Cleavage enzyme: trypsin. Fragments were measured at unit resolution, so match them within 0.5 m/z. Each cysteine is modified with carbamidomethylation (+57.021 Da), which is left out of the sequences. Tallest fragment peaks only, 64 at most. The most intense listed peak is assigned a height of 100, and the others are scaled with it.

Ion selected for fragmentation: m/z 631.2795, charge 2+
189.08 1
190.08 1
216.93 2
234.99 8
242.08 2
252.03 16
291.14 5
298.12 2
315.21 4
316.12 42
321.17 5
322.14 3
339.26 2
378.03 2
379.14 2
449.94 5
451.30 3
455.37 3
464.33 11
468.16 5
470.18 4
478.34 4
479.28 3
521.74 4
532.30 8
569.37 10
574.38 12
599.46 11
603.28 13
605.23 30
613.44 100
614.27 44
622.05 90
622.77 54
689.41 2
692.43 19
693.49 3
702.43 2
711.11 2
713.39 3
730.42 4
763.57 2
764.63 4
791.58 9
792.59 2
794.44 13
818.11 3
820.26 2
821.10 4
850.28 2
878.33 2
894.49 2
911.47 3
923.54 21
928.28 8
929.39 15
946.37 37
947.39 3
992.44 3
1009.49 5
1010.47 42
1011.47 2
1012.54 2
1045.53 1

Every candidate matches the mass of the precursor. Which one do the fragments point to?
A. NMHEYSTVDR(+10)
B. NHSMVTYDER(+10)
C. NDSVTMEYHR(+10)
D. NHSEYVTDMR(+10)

Candidate D.

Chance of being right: 0.99
Fragment matches:
234.99  b2-NH3
252.03  b2
298.12  y2-H2O
316.12  y2
321.17  b3-H2O
339.26  b3
451.30  b4-NH3
468.16  b4
532.30  y4
574.38  y9²⁺
603.28  a5
622.05  parent-H2O²⁺
713.39  b6-NH3
730.42  b6
794.44  y6
923.54  y7
928.28  b8-H2O
929.39  b8-NH3
946.37  b8
947.39  b8 isotope
992.44  y8-H2O
1010.47  y8
1011.47  y8 isotope